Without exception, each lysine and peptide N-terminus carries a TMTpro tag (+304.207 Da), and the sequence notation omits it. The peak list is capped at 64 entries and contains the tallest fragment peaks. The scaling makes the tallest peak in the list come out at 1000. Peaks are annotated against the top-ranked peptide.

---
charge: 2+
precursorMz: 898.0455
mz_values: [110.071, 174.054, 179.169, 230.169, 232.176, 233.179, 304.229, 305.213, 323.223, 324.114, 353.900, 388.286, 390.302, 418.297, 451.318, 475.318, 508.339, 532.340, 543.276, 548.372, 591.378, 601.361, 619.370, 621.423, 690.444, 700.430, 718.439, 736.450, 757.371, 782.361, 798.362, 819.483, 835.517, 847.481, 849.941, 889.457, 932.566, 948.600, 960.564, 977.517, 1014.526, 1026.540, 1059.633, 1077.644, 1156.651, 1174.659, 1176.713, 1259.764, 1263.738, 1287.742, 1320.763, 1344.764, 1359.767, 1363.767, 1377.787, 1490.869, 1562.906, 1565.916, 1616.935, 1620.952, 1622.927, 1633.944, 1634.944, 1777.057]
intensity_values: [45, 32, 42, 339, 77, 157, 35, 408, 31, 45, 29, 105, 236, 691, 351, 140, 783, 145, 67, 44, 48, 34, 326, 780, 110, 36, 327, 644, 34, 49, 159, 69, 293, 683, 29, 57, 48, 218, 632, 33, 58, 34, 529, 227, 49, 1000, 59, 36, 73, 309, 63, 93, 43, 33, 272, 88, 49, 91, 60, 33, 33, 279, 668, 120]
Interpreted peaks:
mz,ion
305.213,tag ion
390.302,a1
418.297,b1
451.318,y1
475.318,b2
508.339,y2
532.340,b3
591.378,a4
601.361,b4-H2O
619.370,b4
621.423,y3
690.444,a5
700.430,b5-H2O
718.439,b5
736.450,y4
819.483,a6
835.517,y5
847.481,b6
932.566,a7
948.600,y6
960.564,b7
1059.633,b8
1077.644,y7
1156.651,b9-H2O
1174.659,b9
1176.713,y8
1263.738,y9
1287.742,b10
1320.763,y10
1344.764,b11
1359.767,y11-H2O
1377.787,y11
Peptide call: LGGSVELVDIGK 99%
Intensity explained: 76%
From protein: Cytosolic non-specific dipeptidase (Cndp2, Q9D1A2)
Neutral mass: 1794.076 Da
Order not shown by the fragments: none

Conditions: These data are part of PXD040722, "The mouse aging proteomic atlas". The specimen is from Mus musculus. Experimental condition: strain: C57BL/6J; genotype: wild type; mixed in run: ages 6, 15, 24 and 30 months. Peptides were generated by digestion with trypsin. The instrument in this experiment was Orbitrap Fusion Lumos.